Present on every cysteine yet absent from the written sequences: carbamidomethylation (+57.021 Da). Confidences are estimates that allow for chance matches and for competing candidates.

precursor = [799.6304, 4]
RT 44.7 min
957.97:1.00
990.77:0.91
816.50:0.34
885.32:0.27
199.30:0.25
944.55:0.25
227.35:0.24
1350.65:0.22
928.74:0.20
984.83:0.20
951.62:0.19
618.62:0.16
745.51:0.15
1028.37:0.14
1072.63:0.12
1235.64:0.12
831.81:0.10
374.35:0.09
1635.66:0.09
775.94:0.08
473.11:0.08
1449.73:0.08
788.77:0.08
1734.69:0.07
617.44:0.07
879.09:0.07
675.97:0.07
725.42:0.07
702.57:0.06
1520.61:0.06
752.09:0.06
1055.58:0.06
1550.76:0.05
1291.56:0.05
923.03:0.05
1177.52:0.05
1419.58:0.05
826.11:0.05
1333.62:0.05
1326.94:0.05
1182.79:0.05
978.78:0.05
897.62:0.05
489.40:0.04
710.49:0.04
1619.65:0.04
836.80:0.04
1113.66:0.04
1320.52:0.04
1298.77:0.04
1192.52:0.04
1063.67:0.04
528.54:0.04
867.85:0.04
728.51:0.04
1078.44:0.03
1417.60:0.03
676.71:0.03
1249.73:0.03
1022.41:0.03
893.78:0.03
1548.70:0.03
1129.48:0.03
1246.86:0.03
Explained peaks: 374.35 -> y3 +AQR; 489.40 -> y4 +D; 617.44 -> y5 +Q; 745.51 -> y6 +Q; 816.50 -> y7 +A; 944.55 -> y8 +K; 473.11 -> y8++; 1072.63 -> y9 +Q; 1235.64 -> y10 +Y; 618.62 -> y10++; 1350.65 -> y11 +D; 675.97 -> y11++; 1449.73 -> y12 +V; 725.42 -> y12++; 1550.76 -> y13 +T; 775.94 -> y13++; 1182.79 -> y20++; 1246.86 -> y21++ +Q; 1326.94 -> y22++ +C; 928.74 -> y23+++ +M; 990.77 -> y25+++ +VS; 1028.37 -> y26+++ +L; 227.35 -> b2 +LL; 702.57 -> b12++; 728.51 -> y6-NH3; 1055.58 -> y9-NH3; 1333.62 -> y11-NH3; 951.62 -> y24-H2O+++; 199.30 -> a2; 831.81 -> y21+++ or y14-NH3++
Possible peptides:
1. LLVSMCQGNRDENQTVDYQKAQQDAQR (near certain)
Formula: C129H211N43O48S2
Intensity explained: 60%
Protein: Annexin (ANXA7, A0A6J0TH16)
Protein positions: 294-320
Species: Pogona vitticeps
Neutral mass: 3194.492 Da
Residues the ladder does not order: V3-S4, G8-E12, N13-Q14, A25-R27

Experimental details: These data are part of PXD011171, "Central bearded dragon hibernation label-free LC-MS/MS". The sample was prepared from Pogona vitticeps. The proteins were cleaved with trypsin. Mass spectrometer: Orbitrap Fusion Lumos. Expect fragment mass errors of up to 0.5 m/z.